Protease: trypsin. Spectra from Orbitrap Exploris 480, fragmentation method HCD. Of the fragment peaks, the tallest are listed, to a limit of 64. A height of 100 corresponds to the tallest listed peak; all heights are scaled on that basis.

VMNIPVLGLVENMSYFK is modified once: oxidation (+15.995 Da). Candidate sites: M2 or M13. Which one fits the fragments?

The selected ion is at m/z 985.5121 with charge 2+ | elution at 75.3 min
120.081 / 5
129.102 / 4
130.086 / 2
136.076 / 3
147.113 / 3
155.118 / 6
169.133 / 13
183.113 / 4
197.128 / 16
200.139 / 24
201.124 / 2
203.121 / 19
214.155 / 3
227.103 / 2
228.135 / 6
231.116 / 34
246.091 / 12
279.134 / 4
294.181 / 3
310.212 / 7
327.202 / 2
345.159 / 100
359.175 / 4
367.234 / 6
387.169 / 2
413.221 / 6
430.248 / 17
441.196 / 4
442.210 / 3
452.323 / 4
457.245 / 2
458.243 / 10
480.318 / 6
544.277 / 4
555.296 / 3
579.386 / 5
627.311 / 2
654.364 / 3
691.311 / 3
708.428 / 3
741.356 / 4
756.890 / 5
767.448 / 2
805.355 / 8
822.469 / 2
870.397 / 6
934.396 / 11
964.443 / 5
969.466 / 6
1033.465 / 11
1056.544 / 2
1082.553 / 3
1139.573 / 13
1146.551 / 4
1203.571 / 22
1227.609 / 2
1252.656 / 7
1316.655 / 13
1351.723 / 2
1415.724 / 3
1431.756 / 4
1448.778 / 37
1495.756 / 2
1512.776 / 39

The modification sits at M13, so the peptide is VMNIPVLGLVENM(ox)SYFK. Looking at b2 at 231.116, b3 at 345.159 and y13 at 1512.776, the match is with M13, not with M2.

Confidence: 99%
Fragment matches:
ion	m/z
y1	147.113
y2	294.181
y3	457.245
y4	544.277
y5	691.311
y6	805.355
y7	934.396
y8	1033.465
y9	1146.551
y10	1203.571
y11	1316.655
y12	1415.724
y13	1512.776
y13²⁺	756.890
b2	231.116
b3	345.159
b4	458.243
b5	555.296
b6	654.364
b7	767.448
y1-H2O	129.102
y1-NH3	130.086
y5-CH4SO	627.311
y6-CH4SO	741.356
y7-CH4SO	870.397
y8-CH4SO	969.466
y9-CH4SO	1082.553
y10-CH4SO	1139.573
y11-CH4SO	1252.656
y12-CH4SO	1351.723
y13-CH4SO	1448.778
b14-H2O	1495.756
a2	203.121
a4	430.248
internal PV-CO	169.133
internal PV	197.128
internal NI-CO	200.139
internal NI	228.135
internal MN	246.091
internal IPV	310.212
internal MNI	359.175
internal PVLG	367.234
internal PVLGL	480.318
internal PVLGLV	579.386
imm F	120.081
imm Y	136.076